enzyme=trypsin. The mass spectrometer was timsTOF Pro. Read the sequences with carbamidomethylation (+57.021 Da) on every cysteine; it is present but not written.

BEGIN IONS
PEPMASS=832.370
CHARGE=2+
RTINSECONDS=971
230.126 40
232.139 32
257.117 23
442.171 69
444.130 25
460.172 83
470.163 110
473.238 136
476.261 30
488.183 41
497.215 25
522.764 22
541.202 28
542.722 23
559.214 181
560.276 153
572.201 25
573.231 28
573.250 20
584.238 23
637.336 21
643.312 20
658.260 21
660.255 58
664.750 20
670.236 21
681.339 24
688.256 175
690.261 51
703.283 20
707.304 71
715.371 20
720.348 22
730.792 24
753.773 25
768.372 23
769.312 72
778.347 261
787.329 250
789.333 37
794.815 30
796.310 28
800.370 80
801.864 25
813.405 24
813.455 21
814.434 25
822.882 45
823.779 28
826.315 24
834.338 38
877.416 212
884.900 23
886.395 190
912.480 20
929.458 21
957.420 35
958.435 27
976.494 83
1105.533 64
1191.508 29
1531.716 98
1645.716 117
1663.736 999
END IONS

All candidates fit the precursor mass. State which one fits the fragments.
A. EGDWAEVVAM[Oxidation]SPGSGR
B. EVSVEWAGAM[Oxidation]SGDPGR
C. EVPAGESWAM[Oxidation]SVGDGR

Answer: A
b and y ions with a match: 15 for A, 1 for B and 1 for C.

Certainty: 99%
Peak labels:
ion	m/z
prec	1663.736
y8	778.347
b7	787.329
y9	877.416
b8	886.395
b5	559.214
b6	688.256
y6	560.276
y5	473.238
b4-H2O	470.163
y10	976.494
prec-CH4SO++	800.370
b7-H2O	769.312
y7	707.304
y11	1105.533
b4	488.183
b9	957.420
y2	232.139
b11	1191.508
b5-H2O	541.202
b6-H2O	670.236
y7-CH4SO	643.312